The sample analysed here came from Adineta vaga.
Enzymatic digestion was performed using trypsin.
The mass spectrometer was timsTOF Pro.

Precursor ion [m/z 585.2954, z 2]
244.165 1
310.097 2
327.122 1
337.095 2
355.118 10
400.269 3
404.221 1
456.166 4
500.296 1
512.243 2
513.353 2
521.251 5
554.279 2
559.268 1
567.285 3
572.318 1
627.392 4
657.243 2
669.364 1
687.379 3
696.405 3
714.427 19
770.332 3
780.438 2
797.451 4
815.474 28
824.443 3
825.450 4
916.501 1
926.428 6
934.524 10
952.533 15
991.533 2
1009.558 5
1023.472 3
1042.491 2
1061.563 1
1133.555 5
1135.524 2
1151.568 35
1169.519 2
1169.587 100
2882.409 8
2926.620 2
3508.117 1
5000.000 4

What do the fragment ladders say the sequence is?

The precursor m/z of 585.2954 at charge 2+ translates to a neutral mass of 1168.576 Da.

y series, read from the C-terminus, beginning at water plus a proton (19.018):
y2 244.165: +225.147 = a gap that could be K + P
y3 400.269: +156.104 = R
y4 513.353: +113.084 = L/I
y5 627.392: +114.039 = N
y6 714.427: +87.035 = S
y7 815.474: +101.047 = T
y8 952.533: +137.059 = H
y9 1009.558: +57.025 = G
The whole peptide (MH+) lies 160.03 above the last y ion, matching C(+57.02)

b-ion series, N-terminus onward, starting at 1.007 (a proton):
b(n) 355.118: +354.111 = a gap, left open
b(n) 456.166: +101.048 = T
b(n) 657.243: +201.077 = a gap that could be N + S
b(n) 770.332: +113.089 = L/I
b(n) 926.428: +156.096 = R
b(n) 1023.472: +97.044 = P
MH+ - H2O - last b ion: 128.10 = K

Sequence matched: C(cam)GHTSNLRPK (theoretical mass 1168.577 Da). Caveat: nothing in these steps tells L from I.

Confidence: 0.99
Labelled peaks:
244.165 → y_2
400.269 → y_3
513.353 → y_4
627.392 → y_5
714.427 → y_6
815.474 → y_7
952.533 → y_8
1009.558 → y_9
355.118 → b_3
456.166 → b_4
657.243 → b_6
770.332 → b_7
926.428 → b_8
1023.472 → b_9
512.243 → b_9++
934.524 → y_8-H2O
991.533 → y_9-H2O
327.122 → a_3
1169.587 → parent